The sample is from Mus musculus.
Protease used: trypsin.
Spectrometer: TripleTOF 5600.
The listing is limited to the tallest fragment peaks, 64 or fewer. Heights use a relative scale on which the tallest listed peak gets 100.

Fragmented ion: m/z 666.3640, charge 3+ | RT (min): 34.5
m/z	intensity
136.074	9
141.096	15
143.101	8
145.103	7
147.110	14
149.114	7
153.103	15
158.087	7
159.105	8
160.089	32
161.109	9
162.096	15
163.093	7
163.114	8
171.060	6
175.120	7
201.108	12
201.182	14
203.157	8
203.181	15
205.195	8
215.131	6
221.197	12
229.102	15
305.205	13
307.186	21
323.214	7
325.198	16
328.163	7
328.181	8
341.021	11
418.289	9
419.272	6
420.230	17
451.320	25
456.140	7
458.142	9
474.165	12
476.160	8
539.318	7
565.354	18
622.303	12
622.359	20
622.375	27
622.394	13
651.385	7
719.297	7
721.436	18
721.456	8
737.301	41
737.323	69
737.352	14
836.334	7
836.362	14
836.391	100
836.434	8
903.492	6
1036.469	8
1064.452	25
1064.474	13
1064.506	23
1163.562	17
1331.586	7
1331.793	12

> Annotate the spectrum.
451.320 = y1 | 565.354 = y2 | 622.303 = b3 | 622.375 = y3 | 721.456 = y4 | 737.323 = b4 | 836.391 = b5 | 1064.474 = b7 | 1163.562 = b8

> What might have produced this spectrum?
(+304.21)-DSDDVPMVLVGNK(+304.21) - confident, 99%

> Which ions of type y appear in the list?
y1, y2, y3 and y4.

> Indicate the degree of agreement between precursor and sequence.
m/z calculated: 666.3660. Resulting error: -2.9 ppm.

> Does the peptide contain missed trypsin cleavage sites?
There are none.